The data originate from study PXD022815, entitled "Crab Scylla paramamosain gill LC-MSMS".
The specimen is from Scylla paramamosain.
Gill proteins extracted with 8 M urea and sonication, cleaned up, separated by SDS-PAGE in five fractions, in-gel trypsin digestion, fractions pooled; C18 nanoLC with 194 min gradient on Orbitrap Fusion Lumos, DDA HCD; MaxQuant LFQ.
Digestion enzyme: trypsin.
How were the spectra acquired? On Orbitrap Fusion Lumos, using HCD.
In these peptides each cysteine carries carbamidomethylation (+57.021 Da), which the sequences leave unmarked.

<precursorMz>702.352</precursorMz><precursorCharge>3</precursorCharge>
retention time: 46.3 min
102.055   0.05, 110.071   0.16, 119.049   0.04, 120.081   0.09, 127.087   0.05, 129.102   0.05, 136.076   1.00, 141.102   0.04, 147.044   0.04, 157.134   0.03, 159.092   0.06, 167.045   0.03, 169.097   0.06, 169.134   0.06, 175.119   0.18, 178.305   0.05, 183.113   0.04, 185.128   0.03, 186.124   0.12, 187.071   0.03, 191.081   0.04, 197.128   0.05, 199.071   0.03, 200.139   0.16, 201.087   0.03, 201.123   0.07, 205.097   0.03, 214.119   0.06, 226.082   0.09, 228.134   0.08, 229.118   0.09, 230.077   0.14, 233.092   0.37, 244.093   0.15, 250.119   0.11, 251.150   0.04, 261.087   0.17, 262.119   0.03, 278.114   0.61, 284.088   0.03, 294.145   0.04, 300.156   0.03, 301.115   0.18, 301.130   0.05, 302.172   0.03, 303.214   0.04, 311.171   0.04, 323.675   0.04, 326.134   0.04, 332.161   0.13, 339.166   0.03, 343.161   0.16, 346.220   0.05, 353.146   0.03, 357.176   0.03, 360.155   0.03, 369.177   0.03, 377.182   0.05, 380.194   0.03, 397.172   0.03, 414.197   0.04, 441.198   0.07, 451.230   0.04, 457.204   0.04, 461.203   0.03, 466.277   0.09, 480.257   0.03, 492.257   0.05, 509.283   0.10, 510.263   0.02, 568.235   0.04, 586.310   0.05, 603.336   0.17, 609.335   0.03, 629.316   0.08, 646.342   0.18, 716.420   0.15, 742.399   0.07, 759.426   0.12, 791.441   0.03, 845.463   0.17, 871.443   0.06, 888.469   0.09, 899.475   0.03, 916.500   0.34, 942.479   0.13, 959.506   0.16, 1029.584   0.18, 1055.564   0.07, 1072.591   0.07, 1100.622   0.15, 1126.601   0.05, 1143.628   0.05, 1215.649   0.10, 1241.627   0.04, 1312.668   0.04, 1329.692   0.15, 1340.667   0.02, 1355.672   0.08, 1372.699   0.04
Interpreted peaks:
immonium E 102.055
immonium H 110.071
immonium Y 136.076
int. AL-CO 157.134
y1 175.119
int. AL 185.128
int. NV-CO 186.124
int. DA 187.071
int. NI-CO 200.139
int. AE 201.087
int. VE-CO 201.123
int. NV 214.119
int. EN-H2O 226.082
int. NI 228.134
int. VE 229.118
int. ND 230.077
int. EN 244.093
a2 250.119
int. IH 251.150
b2-NH3 261.087
b2 278.114
int. DAL 300.156
int. NDA 301.115
int. HY 301.130
y4^2 323.675
int. ENI-H2O 339.166
int. NVE 343.161
y2 346.220
int. ENI 357.176
b3-NH3 360.155
b3 377.182
int. EIH 380.194
int. INDA 414.197
int. AEIH 451.230
int. NVEN 457.204
y7^2 480.257
y3-NH3 492.257
y3 509.283
y4-NH3 629.316
y4 646.342
y5-NH3 742.399
y5 759.426
y6-NH3 871.443
y6 888.469
y7-NH3 942.479
y7 959.506
y8-NH3 1055.564
y8 1072.591
y9-NH3 1126.601
y9 1143.628
y10-NH3 1241.627
y11-NH3 1355.672
y11 1372.699
Call: YNVENINDALAEIHYK[+43.0058]R - 90%
Monoisotopic mass: 2104.0338 Da; Cleavages seen: 12 of 16; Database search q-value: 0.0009; Measured neutral mass: 2104.034 Da